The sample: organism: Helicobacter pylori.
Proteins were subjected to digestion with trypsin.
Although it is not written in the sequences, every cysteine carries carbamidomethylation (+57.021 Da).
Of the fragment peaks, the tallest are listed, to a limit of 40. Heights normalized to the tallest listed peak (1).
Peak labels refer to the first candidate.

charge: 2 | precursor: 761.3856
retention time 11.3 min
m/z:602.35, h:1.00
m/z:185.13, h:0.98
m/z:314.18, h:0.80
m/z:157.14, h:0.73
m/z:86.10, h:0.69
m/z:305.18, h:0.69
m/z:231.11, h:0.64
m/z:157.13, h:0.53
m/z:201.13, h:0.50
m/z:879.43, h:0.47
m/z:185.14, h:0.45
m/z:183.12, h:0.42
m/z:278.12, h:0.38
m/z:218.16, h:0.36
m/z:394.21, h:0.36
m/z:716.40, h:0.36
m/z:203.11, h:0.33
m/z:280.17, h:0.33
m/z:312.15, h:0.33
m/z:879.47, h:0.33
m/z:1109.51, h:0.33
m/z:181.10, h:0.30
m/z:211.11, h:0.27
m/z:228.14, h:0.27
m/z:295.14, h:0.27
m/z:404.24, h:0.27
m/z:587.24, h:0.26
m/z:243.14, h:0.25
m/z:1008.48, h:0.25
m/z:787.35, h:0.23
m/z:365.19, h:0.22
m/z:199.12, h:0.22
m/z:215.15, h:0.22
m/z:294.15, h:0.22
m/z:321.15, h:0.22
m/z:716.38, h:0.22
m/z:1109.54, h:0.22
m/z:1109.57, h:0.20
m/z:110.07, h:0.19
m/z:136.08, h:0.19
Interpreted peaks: 218.16 = y2+; 305.18 = y3+; 404.24 = y4+; 602.35 = y6+; 716.40 = y7+; 879.47 = y8+; 1008.48 = y9+; 1109.54 = y10+; 185.13 = b2+; 314.18 = b3+; 201.13 = y2-NH3+; 157.13 = a2+; 243.14 = int(LE); 278.12 = int(YN)
Peptide candidates:
  ALEVTEYNPTVSAK (50%)
  AIEVTEYNPTVSAK (50%)
Mass alone cannot separate the I and L versions.